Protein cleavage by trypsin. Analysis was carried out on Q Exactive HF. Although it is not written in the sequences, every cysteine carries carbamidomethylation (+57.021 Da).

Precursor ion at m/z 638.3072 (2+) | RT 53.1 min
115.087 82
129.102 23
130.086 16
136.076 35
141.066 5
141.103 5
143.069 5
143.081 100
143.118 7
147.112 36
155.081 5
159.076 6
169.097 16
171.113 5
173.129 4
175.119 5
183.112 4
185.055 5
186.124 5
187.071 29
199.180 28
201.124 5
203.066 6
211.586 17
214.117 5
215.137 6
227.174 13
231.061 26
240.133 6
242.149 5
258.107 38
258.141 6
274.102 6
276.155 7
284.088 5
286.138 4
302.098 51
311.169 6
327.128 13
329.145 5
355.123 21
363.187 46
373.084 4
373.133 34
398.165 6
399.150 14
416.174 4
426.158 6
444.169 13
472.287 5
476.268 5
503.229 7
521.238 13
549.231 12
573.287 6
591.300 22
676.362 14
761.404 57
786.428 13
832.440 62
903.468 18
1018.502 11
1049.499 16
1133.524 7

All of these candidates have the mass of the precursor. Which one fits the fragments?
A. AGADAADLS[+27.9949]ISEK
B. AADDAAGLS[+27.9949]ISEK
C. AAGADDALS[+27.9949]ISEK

Choice B (AADDAAGLS[+27.9949]ISEK).

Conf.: 0.90
Explained peaks: y1 = 147.112, y2 = 276.155, y3 = 363.187, y4 = 476.268, y5 = 591.300, y7 = 761.404, y8 = 832.440, y9 = 903.468, y10 = 1018.502, y11 = 1133.524, b2 = 143.081, b3 = 258.107, b4 = 373.133, b5 = 444.169, y1-18 = 129.102, y1-17 = 130.086, y2-18 = 258.141, y5-18 = 573.287, b4-18 = 355.123, b5-18 = 426.158, a2 = 115.087, a5 = 416.174, int. GL-28 = 143.118, int. AD-28 = 159.076, int. GL = 171.113, int. IS-28 = 173.129, int. IS-18 = 183.112, int. AD = 187.071, int. IS = 201.124, int. DD-28 = 203.066, int. DD = 231.061, int. AGL = 242.149, int. GLS[+27.9949] = 286.138, int. ADD = 302.098